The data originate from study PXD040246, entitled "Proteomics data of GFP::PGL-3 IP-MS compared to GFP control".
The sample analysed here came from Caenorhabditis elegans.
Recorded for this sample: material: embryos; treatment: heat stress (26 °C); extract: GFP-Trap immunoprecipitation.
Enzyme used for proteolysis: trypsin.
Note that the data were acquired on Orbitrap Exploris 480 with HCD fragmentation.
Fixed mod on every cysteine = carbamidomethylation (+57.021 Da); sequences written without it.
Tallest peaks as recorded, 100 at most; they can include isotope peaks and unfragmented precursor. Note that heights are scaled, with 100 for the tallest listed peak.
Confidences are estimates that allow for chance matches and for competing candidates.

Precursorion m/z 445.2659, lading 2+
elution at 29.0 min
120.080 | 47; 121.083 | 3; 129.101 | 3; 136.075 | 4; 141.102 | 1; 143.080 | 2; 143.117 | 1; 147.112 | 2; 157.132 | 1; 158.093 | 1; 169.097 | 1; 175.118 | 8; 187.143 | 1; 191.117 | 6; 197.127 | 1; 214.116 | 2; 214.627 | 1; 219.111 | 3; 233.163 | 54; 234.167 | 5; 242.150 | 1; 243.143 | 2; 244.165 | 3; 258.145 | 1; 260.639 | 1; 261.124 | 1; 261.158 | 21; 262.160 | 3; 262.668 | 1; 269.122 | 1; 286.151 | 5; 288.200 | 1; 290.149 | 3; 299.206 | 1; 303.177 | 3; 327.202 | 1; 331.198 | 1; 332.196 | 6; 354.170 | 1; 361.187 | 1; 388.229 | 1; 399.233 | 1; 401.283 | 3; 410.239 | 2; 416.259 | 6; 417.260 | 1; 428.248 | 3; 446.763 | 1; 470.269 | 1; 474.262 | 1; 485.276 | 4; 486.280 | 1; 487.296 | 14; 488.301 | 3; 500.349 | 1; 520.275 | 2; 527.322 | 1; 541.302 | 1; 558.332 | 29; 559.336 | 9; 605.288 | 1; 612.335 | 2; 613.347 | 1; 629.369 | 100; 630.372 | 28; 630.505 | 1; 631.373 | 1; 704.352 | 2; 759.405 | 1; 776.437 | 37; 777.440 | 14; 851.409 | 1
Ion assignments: immonium F 120.080, immonium F 13C 121.083, int AA 143.080, y1-17 158.093, y1 175.118, int FA-28 191.117, int AAA 214.116, int FA 219.111, a2 233.163, a2 13C 234.167, int IQ 242.150, b2 261.158, b2 13C 262.160, y2-17 286.151, int FAA 290.149, y2 303.177, int AAAI 327.202, b3 332.196, int FAAA 361.187, y3-17 399.233, y3 416.259, y3 13C 417.260, y4-17 470.269, y4 487.296, y4 13C 488.301, y5-17 541.302, y5 558.332, y5 13C 559.336, y6 629.369, y6 13C 630.372, y6 13C2 631.373, y7-17 759.405, y7 776.437, y7 13C 777.440
Match: IFAAAIQR
Probability correct: 99%
Molecular formula: C41H68N12O10
Bonds covered: 7 of 7
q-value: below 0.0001
Observed mass: 888.517 Da
Order not fixed by the main ion series: none